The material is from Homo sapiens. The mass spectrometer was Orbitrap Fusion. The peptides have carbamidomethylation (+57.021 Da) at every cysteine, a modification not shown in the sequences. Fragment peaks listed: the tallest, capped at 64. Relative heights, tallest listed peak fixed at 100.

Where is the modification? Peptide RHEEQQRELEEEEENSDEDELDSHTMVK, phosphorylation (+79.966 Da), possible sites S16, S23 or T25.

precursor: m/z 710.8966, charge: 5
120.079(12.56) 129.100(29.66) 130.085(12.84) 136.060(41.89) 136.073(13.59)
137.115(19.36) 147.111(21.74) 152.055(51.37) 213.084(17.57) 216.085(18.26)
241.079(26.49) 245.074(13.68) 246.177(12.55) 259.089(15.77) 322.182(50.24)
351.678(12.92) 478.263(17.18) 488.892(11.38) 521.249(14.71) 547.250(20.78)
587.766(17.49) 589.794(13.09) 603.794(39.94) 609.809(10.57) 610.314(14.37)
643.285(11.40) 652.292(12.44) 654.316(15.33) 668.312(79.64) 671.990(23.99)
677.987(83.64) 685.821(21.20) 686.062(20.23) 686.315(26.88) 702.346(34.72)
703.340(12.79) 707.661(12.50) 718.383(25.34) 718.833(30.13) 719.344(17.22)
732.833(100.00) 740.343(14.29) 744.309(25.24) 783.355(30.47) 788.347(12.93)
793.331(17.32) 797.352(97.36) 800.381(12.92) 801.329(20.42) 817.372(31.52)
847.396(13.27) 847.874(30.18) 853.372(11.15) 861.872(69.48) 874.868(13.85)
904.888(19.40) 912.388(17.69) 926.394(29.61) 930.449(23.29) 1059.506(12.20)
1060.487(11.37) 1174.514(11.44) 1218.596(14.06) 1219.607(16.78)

The site of modification is S16; the peptide is RHEEQQRELEEEEENS(ph)DEDELDSHTMVK. The site that agrees with y(6) at 702.346, y(7) at 817.372 and y(8) at 930.449 is S16 and not S23. Placement on S16 fits y(6) at 702.346, y(7) at 817.372 and y(8) at 930.449; placement on T25 does not.

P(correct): 0.99
Fragment matches:
129.100: y(1)-18
130.085: y(1)-17
147.111: y(1)
241.079: internal EE-18
245.074: internal DE
246.177: y(2)
259.089: internal EE
351.678: y(6)^2
478.263: y(4)
488.892: b(11)^3
521.249: y(9)-18^2
547.250: b(8)^2
587.766: y(10)^2
603.794: b(9)^2
643.285: y(11)-18^2
652.292: y(11)^2
668.312: b(10)^2
702.346: y(6)
703.340: y(6) isotope
732.833: b(11)^2
744.309: y(13)-98^2
788.347: b(12)-18^2
797.352: b(12)^2
801.329: y(14)-98^2
817.372: y(7)
861.872: b(13)^2
926.394: b(14)^2
930.449: y(8)
1059.506: y(9)
1174.514: y(10)